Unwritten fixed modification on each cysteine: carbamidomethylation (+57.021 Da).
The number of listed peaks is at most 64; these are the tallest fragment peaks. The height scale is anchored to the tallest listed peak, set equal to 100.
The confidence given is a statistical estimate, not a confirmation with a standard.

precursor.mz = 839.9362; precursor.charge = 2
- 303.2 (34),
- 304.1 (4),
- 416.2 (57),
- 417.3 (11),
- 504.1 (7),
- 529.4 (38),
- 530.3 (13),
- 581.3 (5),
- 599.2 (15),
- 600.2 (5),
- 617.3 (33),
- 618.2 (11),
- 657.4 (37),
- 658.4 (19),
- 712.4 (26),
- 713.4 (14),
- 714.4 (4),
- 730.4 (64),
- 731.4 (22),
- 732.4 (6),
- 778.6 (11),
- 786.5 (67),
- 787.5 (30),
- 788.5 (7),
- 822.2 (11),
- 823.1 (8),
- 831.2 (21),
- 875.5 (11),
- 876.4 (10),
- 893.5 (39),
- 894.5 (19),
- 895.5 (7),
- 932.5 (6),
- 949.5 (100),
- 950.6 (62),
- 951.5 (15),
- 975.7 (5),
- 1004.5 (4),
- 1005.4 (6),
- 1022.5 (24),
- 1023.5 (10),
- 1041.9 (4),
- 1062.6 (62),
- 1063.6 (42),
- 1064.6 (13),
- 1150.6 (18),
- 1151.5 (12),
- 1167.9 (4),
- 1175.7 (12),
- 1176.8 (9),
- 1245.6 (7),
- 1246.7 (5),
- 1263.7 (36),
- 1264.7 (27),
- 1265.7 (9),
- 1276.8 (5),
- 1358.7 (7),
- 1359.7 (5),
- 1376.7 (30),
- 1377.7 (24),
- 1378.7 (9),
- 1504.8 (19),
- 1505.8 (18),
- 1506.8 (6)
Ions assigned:
y2+: 303.2
y3+: 416.2
y4+: 529.4
y5+: 657.4
y6+: 786.5
y7+: 949.5
y8+: 1062.6
y9+: 1175.7
y10+: 1276.8
b5+: 504.1
b6+: 617.3
b7+: 730.4
b8+: 893.5
b9+: 1022.5
b10+: 1150.6
b11+: 1263.7
b12+: 1376.7
b13+: 1504.8
y7-NH3+: 932.5
b6-H2O+: 599.2
b7-H2O+: 712.4
b8-H2O+: 875.5
b9-H2O+: 1004.5
b9-NH3+: 1005.4
b11-H2O+: 1245.6
b12-H2O+: 1358.7
p-H2O++: 831.2
y3+ isotope: 417.3
y4+ isotope: 530.3
b6+ isotope: 618.2
y5+ isotope: 658.4
b7-H2O+ isotope: 713.4
b7+ isotope: 731.4
y6+ isotope: 787.5
b8+ isotope: 894.5
y7+ isotope: 950.6
b9+ isotope: 1023.5
y8+ isotope: 1063.6
b10+ isotope: 1151.5
y9+ isotope: 1176.8
b11+ isotope: 1264.7
b12+ isotope: 1377.7
b13+ isotope: 1505.8
Matches:
#1 ADTDTLLYEQIIQR, 0.99
Modified residues: none
Molecular formula: C73H119N19O26
Calculated mass: 1677.8574 Da
Precursor error: +0.3 ppm
Bonds covered: 10 of 13
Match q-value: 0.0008
Neutral mass: 1677.858 Da
Residues the ladder does not order: A1-D4

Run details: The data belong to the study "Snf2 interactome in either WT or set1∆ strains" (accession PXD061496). Derived from Saccharomyces cerevisiae. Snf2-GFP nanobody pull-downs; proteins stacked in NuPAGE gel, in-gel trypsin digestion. The sample: material: Snf2-GFP affinity purification; extract: GFP nanobody pull-down, in-gel trypsin digest. Peptides were produced with trypsin as the protease. MS instrument: Orbitrap Fusion. Low-resolution MS/MS; allow 0.5 m/z on fragment masses.